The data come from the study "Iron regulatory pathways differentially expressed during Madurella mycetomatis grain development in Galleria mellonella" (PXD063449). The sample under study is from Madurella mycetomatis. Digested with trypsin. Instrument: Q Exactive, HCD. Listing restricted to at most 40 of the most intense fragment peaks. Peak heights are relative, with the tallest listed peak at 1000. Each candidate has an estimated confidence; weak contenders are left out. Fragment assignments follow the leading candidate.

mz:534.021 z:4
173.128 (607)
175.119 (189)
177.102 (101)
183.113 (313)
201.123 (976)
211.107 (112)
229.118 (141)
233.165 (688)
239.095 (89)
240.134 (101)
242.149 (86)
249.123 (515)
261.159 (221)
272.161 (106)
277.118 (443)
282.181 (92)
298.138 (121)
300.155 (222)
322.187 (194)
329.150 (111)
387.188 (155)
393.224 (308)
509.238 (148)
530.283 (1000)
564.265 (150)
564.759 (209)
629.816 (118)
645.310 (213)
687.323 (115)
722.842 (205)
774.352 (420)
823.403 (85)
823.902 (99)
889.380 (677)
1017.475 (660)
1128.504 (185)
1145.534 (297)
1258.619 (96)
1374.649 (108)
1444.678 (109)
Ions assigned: y1+ (175.119); y2+ (322.187); y3+ (393.224); y4+ (530.283); y5+ (645.310); y6+ (774.352); y7+ (889.380); y8+ (1017.475); y8++ (509.238); y9+ (1145.534); y10+ (1258.619); y10++ (629.816); y11++ (687.323); y12+ (1444.678); y12++ (722.842); b2+ (261.159); y9-NH3+ (1128.504); y9-H2O++ (564.265); y9-NH3++ (564.759); a2+ (233.165); internal SL-CO (173.128); internal SL-H2O (183.113); internal SL (201.123); internal EV-H2O (211.107); internal EV (229.118); internal LQ (242.149); internal FE-CO (249.123); internal SLA (272.161); internal FE (277.118); internal LAD (300.155); internal SLAD (387.188)
Putative IDs:
1. IFEVSLADLQKDEDHAFR (prob. 99%)
Theoretical neutral mass: 2132.0538 Da
Share of listed intensity explained: 92%
Backbone bonds with an ion: 13 of 17
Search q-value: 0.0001
Protein match: Small ribosomal subunit protein eS1 (RPS1, A0A175WDK0)
Organism: Madurella mycetomatis
Measured neutral mass: 2132.055 Da